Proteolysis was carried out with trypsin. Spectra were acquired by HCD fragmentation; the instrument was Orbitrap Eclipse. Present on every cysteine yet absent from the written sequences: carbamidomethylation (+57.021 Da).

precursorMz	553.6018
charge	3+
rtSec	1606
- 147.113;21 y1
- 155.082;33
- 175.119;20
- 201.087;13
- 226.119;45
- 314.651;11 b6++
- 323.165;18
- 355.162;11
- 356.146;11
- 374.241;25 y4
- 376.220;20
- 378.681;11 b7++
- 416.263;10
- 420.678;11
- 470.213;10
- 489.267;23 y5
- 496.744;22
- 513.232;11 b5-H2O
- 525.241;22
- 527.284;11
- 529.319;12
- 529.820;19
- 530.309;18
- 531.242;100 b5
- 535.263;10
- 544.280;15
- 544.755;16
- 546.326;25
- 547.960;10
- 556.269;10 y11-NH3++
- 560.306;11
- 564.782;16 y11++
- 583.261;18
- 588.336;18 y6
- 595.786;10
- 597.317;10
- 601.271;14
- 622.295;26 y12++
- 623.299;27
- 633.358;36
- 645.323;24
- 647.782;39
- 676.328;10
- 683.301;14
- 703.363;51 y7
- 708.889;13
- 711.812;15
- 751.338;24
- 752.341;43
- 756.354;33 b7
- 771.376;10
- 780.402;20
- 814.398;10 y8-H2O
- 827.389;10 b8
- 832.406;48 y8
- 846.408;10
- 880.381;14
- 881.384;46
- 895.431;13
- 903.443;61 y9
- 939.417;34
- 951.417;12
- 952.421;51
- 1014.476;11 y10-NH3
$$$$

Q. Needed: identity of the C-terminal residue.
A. K, that is, lysine.

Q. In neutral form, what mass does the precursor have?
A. 1657.784 Da, from (m/z − 1.00728) × 3.

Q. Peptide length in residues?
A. Length: 16 residues.

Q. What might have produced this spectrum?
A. KEASDPQAEDVDGGLK (confidence 0.99)
Probable co-eluting peptide: GPAEESSSWR (2+, m/z 553.25): b2 (155.08) | y1 (175.12) | b3 (226.12) | b4 (355.16) | y4 (535.26) | y6 (751.34) | y7 (880.38) | y8 (951.42)